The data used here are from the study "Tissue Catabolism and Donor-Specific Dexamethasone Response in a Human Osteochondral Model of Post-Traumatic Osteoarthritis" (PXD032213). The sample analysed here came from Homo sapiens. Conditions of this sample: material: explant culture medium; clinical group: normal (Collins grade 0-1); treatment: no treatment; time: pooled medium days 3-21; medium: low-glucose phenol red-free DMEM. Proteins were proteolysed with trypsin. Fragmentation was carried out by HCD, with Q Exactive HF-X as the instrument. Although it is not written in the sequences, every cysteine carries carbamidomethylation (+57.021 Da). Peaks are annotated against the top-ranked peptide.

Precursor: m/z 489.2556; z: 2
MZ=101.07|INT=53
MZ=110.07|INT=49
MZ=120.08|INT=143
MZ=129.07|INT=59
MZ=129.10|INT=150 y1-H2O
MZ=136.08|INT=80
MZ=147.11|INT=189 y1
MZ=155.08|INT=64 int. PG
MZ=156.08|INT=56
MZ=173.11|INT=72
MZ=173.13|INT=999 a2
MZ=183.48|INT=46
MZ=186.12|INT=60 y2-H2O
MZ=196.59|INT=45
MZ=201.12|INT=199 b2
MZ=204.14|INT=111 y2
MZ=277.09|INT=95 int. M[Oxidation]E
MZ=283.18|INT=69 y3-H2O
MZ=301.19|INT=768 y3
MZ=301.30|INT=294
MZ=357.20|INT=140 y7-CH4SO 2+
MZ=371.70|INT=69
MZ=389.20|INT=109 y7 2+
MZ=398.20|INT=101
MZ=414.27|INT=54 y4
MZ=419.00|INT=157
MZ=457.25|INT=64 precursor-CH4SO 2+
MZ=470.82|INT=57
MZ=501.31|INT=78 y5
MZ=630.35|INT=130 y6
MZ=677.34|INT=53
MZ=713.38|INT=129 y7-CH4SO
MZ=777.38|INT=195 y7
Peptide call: SLM[Oxidation]ESLPGK
Probability correct: 99%
Lower-ranked matches: none close
Calculated monoisotopic mass: 976.4899 Da; Precursor mass error: +6.9 ppm; Explained intensity: 73%; Cleavages seen: 7 of 8; Protein: Tumor necrosis factor receptor superfamily member 11B (TNFRSF11B, O00300); Position in protein: 297-305; Organism: Homo sapiens; Measured neutral mass: 976.497 Da